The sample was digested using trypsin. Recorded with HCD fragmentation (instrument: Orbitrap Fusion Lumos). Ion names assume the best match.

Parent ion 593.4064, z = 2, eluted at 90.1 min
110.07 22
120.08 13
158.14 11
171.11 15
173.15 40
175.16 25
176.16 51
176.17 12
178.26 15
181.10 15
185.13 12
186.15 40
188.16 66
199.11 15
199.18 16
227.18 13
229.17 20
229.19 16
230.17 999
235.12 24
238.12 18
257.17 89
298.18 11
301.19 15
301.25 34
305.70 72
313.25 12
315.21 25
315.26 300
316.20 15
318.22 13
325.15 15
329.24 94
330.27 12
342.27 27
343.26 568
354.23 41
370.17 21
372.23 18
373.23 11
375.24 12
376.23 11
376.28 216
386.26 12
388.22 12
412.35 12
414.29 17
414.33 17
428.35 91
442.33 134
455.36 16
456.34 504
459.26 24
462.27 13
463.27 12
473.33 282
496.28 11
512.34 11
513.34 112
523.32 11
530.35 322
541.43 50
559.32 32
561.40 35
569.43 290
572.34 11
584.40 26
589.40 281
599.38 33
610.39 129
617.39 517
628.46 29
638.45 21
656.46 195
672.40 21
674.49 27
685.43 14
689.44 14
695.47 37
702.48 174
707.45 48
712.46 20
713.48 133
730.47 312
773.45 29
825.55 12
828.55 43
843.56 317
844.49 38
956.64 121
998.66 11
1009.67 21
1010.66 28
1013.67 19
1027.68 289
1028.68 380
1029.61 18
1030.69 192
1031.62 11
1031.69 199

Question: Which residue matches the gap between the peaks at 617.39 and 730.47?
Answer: The observed gap, 113.08, agrees with the residue mass of leucine or isoleucine (L/I), 113.08.

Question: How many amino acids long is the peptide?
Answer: A total of 7 residues.

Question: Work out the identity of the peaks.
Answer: int(LL-CO) (199.18), int(LL) (227.18), intact tag (230.17), a1 (315.26), b1 (343.26), y1 (376.28), a2 (428.35), b2 (456.34), y2 (473.33), y3-H2O (512.34), y3 (530.35), a3 (541.43), b3 (569.43), prec-H2O²⁺ (584.40), y4-H2O (599.38), y4 (617.39), a4 (628.46), b4-H2O (638.45), b4 (656.46), b5-H2O (695.47), y5-H2O (712.46), b5 (713.48), y5 (730.47), y6-H2O (825.55), y6 (843.56)

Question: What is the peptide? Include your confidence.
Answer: [TMT6plex]-LLLSGPK[TMT6plex], probability 99%
Likely interfering peptide: [TMT6plex]-VIFIPTGNPPHK[TMT6plex] (3+, m/z 593.37): b2 (442.33), y2 (513.34), b3 (589.40), y3 (610.39), b4 (702.48), y4 (707.45)